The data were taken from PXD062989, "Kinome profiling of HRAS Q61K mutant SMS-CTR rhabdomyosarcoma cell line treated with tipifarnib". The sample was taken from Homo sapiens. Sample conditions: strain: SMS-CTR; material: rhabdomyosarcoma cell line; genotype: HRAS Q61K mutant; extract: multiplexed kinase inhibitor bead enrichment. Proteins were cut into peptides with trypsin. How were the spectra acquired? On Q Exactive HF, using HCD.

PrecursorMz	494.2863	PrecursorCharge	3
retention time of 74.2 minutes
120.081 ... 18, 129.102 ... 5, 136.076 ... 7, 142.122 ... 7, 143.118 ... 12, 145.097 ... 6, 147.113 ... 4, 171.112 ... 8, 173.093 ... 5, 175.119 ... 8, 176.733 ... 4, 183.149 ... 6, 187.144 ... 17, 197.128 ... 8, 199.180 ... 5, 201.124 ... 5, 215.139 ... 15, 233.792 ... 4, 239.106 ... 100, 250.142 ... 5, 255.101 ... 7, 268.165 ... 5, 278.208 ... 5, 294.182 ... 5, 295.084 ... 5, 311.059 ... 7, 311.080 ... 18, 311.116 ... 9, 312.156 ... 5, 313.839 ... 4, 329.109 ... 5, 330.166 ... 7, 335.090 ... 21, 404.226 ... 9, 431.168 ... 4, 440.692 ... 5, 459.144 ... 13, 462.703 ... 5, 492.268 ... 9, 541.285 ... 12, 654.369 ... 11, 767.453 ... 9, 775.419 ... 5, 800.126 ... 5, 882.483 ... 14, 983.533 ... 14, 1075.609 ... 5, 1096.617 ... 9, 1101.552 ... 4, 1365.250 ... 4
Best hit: LTAVLTDLLHTQR, 99%
Modifications: none | Matched intensity: 31% | Backbone bonds with an ion: 9 of 12 | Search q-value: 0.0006 | Taxon: Homo sapiens | Neutral mass: 1479.837 Da | Termini: one end was not made by the enzyme | Stretches of unproven order: L1-T2, A3-V4, T11-Q12
Peaks accounted for:
- 187.14: a2
- 215.14: b2
- 882.48: y7
- 983.53: y8
- 541.29: y4
- 654.37: y5
- 767.45: y6
- 492.27: y8²⁺
- 1096.62: y9
- 404.23: y3
- 197.13: b2-H2O
- 175.12: y1
- 330.17: internal LTD
- 312.16: internal LTD-H2O
- 268.17: b3-H2O